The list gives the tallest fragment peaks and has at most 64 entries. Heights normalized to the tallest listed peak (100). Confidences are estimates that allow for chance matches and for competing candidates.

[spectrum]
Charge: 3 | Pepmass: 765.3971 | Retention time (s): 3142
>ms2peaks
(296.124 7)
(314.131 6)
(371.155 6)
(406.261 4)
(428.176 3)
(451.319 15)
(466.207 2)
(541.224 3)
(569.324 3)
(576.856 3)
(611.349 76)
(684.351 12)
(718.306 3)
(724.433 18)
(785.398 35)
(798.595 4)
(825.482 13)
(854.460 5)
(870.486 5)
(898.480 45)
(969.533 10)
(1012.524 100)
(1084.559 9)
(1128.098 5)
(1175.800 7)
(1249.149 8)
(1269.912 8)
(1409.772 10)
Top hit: [+304.2071]-TYDTINPTDGSTIC[+57.0215]K[+304.2071], confident, 99%
PTMs: a TMTpro tag on the N-terminus, carbamidomethylation on C14 and a TMTpro tag on K15; Elemental formula: C86[13C]14H162N20[15N]4O34S; Theoretical neutral mass: 2293.1757 Da; Mass error: -2.7 ppm; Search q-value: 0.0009; Protein match: Mitochondrial 10-formyltetrahydrofolate dehydrogenase (ALDH1L2, Q3SY69); Position in protein: 459-473; Measured neutral mass: 2293.169 Da; Order taken from the database: P7-T8, G10-S11
Explained peaks: int PTDG (371.155) | b1 (406.261) | int NPTD (428.176) | y1 (451.319) | b2 (569.324) | y2 (611.349) | b3 (684.351) | y3 (724.433) | b4 (785.398) | y4 (825.482) | a5 (870.486) | b5 (898.480) | y6 (969.533) | b6 (1012.524) | y7 (1084.559)

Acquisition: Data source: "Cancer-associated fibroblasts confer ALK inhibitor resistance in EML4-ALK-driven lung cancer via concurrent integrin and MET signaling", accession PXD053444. Source organism: Homo sapiens. Sample details: run type: fraction series; extract: whole proteome (no phospho-enrichment); tmt channels: vehicle (DMSO) or ALK inhibitor (AL1), monoculture or coculture with fibroblasts, 4 replicates each; fraction: 12. Proteolysis was carried out with trypsin. Mass spectrometer: Q Exactive.